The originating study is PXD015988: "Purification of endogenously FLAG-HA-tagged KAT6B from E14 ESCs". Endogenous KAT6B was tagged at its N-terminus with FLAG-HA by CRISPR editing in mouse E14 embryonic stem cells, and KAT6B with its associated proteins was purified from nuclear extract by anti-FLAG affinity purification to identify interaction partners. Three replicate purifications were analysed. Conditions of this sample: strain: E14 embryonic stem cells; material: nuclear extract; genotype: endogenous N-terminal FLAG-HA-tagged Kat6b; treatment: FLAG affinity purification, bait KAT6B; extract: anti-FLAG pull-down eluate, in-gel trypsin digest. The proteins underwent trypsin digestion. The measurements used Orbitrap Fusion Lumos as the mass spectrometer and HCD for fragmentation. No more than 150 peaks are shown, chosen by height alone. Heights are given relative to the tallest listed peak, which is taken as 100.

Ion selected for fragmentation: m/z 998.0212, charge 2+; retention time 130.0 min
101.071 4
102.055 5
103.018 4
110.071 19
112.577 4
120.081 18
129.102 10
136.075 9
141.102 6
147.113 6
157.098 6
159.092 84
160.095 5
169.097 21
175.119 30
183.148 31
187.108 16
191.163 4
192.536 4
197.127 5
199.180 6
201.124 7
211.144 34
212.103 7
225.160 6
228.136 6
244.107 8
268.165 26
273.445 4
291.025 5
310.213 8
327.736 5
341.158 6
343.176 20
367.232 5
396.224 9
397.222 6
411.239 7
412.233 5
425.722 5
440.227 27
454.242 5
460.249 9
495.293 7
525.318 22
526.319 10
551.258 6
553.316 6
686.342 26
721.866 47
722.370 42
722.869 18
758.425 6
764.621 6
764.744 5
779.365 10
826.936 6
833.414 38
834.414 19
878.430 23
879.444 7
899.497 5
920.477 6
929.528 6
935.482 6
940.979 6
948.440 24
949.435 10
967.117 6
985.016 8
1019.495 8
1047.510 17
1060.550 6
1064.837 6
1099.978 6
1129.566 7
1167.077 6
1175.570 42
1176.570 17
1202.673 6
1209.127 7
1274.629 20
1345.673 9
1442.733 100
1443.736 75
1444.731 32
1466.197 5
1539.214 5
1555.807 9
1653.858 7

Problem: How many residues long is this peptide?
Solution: Peptide length = 18 residues.

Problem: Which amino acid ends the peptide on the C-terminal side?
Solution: Arginine (R).

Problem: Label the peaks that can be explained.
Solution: 101.07 imm(Q), 102.06 imm(E), 120.08 imm(F), 129.10 a2, 141.10 int. PA-28, 157.10 b2, 159.09 imm(W), 160.10 imm(W) isotope, 169.10 int. PA, 175.12 y1, 183.15 int. PL-28, 211.14 int. PL, 228.14 int. VQ, 244.11 int. GW, 268.17 int. PAV, 341.16 int. GWP, 343.18 b3, 396.22 int. PAVQ, 397.22 int. WPL, 412.23 a4, 440.23 b4, 454.24 int. GWPL, 460.25 y4, 495.29 int. PAVQV, 525.32 a5, 526.32 a5 isotope, 553.32 b5, 686.34 y6, 721.87 y13^2, 722.37 y13^2 isotope, 722.87 y13^2 2nd isotope, 826.94 y15^2, 833.41 y7, 834.41 y7 isotope, 948.44 y8, 949.44 y8 isotope, 1047.51 y9, 1175.57 y10, 1176.57 y10 isotope, 1274.63 y11, 1345.67 y12, 1442.73 y13, 1443.74 y13 isotope, 1444.73 y13 2nd isotope, 1555.81 y14

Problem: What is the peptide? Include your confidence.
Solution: VGWPLPAVQVDFPEGIDR (0.99)

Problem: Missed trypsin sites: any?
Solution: No.

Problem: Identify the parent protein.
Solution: DEAH (Asp-Glu-Ala-His) box polypeptide 37 (Dhx37, Q6NZL1), residues 1036 to 1053.

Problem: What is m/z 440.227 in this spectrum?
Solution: m/z 440.227 is identified as b4, representing the first 4 residues (VGWP), charge 1+.